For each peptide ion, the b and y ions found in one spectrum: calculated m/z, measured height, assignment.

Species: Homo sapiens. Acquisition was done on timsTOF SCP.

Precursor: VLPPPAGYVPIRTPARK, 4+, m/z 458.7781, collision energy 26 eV
(407.265, 300) = b4
(421.272, 390) = y7^2
(469.798, 999) = y8^2
(471.304, 204) = y4
(519.333, 275) = y9^2
(600.864, 210) = y10^2
(629.375, 430) = y11^2
(630.877, 322) = b12^2
(632.377, 192) = b7
(664.893, 473) = y12^2
(713.420, 424) = y13^2
(761.946, 368) = y14^2
(795.440, 346) = b8
(810.473, 275) = y15^2

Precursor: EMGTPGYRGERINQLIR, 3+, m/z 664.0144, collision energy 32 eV
(261.090, 848) = b2
(401.287, 980) = y3
(456.791, 537) = y7^2
(617.785, 999) = b11^2
(756.473, 537) = y6
(786.442, 942) = y13^2
(865.476, 679) = y15^2
(908.462, 792) = b16^2
(1078.462, 519) = b10

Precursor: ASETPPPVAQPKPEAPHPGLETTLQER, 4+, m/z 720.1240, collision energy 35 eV
(288.119, 487) = b3
(389.167, 672) = b4
(432.220, 617) = y3
(486.219, 999) = b5
(545.304, 327) = y4
(572.304, 789) = y10^2
(583.272, 709) = b6
(640.833, 980) = y11^2
(646.352, 407) = y5
(689.360, 579) = y12^2
(724.878, 913) = y13^2
(747.400, 413) = y6
(799.415, 123) = b16^2
(837.926, 530) = y15^2
(876.442, 345) = y7
(901.973, 481) = y16^2
(950.500, 789) = y17^2
(989.526, 635) = y8
(1014.529, 586) = y18^2
(1143.600, 136) = y10
(1148.108, 555) = y21^2
(1196.635, 567) = y22^2

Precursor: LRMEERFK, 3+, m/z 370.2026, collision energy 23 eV
(147.594, 51) = y2^2
(270.192, 380) = b2
(290.166, 999) = y4^2
(294.181, 710) = y2
(401.233, 318) = b3
(408.213, 704) = b6^2
(420.208, 659) = y6^2
(450.282, 488) = y3
(481.747, 204) = b7^2
(498.258, 386) = y7^2
(530.276, 613) = b4
(579.325, 664) = y4
(659.318, 522) = b5
(708.367, 301) = y5
(839.408, 165) = y6

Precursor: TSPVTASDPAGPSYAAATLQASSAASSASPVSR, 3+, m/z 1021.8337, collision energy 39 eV
(361.219, 479) = y3
(385.208, 454) = b4
(458.272, 849) = y4
(486.256, 333) = b5
(510.259, 579) = y11^2
(545.304, 999) = y5
(557.293, 520) = b6
(616.341, 662) = y6
(644.325, 241) = b7
(653.323, 495) = y14^2
(703.373, 308) = y7
(759.352, 350) = b8
(790.405, 204) = y8
(861.442, 458) = y9
(927.442, 250) = b10
(932.480, 308) = y10
(984.463, 375) = b11
(1019.512, 275) = y11
(1069.030, 291) = y23^2
(1106.544, 291) = y12
(1153.075, 233) = y25^2
(1177.581, 233) = y13
(1305.639, 270) = y14
(1331.611, 121) = b14
(1402.649, 187) = b15

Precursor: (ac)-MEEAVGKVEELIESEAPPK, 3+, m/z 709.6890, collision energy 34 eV
(244.166, 508) = y2
(341.218, 799) = y3
(379.190, 999) = y7^2
(412.255, 639) = y4
(432.144, 417) = b3
(443.721, 491) = b8^2
(503.181, 622) = b4
(508.242, 628) = b9^2
(541.298, 274) = y5
(602.249, 697) = b5
(628.330, 285) = y6
(629.305, 360) = b11^2
(757.373, 325) = y7
(763.409, 839) = y14^2
(787.365, 794) = b7
(812.943, 719) = y15^2
(848.462, 725) = y16^2
(870.457, 628) = y8
(886.434, 314) = b8
(977.504, 691) = y18^2
(1015.477, 291) = b9
(1144.519, 325) = b10
(1257.603, 411) = b11

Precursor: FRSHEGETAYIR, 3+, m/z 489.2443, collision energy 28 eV
(264.638, 254) = b4^2
(288.203, 227) = y2
(304.177, 138) = b2
(312.179, 239) = y5^2
(329.159, 355) = b5^2
(357.670, 595) = b6^2
(391.209, 49) = b3
(422.191, 299) = b7^2
(451.266, 688) = y3
(472.715, 212) = b8^2
(508.233, 247) = b9^2
(522.303, 604) = y4
(528.268, 405) = b4
(581.778, 370) = y10^2
(589.765, 289) = b10^2
(623.351, 999) = y5
(646.307, 44) = b11^2
(657.310, 183) = b5
(659.829, 210) = y11^2
(714.332, 185) = b6
(752.394, 427) = y6
(809.415, 308) = y7
(843.374, 207) = b7
(938.458, 163) = y8
(944.422, 170) = b8
(1015.459, 170) = b9

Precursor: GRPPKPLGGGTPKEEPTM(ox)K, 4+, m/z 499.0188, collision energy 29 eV
(214.130, 887) = b2
(246.628, 999) = y4^2
(311.183, 887) = b3
(317.195, 790) = b6^2
(395.196, 716) = y3
(430.759, 373) = b9^2
(492.249, 947) = y4
(509.793, 895) = b11^2
(536.330, 805) = b5
(621.291, 745) = y5
(729.369, 671) = y14^2
(917.532, 626) = b10
(975.482, 835) = y8

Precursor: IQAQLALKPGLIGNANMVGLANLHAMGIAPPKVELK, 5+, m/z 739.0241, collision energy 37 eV
(313.187, 385) = b3
(526.329, 770) = y10^2
(554.330, 351) = b5
(567.356, 628) = b11^2
(625.367, 425) = b6
(695.897, 999) = y13^2
(713.456, 479) = y6
(744.948, 419) = b15^2
(752.439, 601) = y14^2
(810.508, 385) = y7
(844.979, 594) = y16^2
(930.032, 513) = y18^2
(1020.620, 385) = b10
(1045.087, 439) = y20^2
(1133.704, 371) = b11

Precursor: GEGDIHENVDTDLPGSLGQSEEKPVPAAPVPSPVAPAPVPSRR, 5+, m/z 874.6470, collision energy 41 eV
(258.156, 476) = y4^2
(356.217, 823) = y6^2
(359.120, 533) = b4
(476.212, 195) = b9^2
(533.725, 490) = b10^2
(573.841, 490) = y11^2
(584.249, 466) = b11^2
(609.263, 347) = b6
(617.357, 480) = y12^2
(641.763, 771) = b12^2
(665.883, 599) = y13^2
(698.305, 523) = b13^2
(715.417, 300) = y14^2
(738.305, 281) = b7
(746.831, 599) = b14^2
(763.944, 604) = y15^2
(799.462, 490) = y16^2
(852.348, 347) = b8
(875.400, 395) = b17^2
(879.516, 290) = y8
(883.507, 400) = y18^2
(951.417, 338) = b9
(981.568, 999) = y20^2
(1011.456, 452) = b20^2
(1045.615, 480) = y21^2
(1066.444, 205) = b10
(1110.137, 490) = y22^2
(1140.499, 614) = b22^2
(1146.674, 147) = y11
(1167.491, 319) = b11
(1282.518, 314) = b12
(1310.714, 205) = y26^2
(1395.602, 214) = b13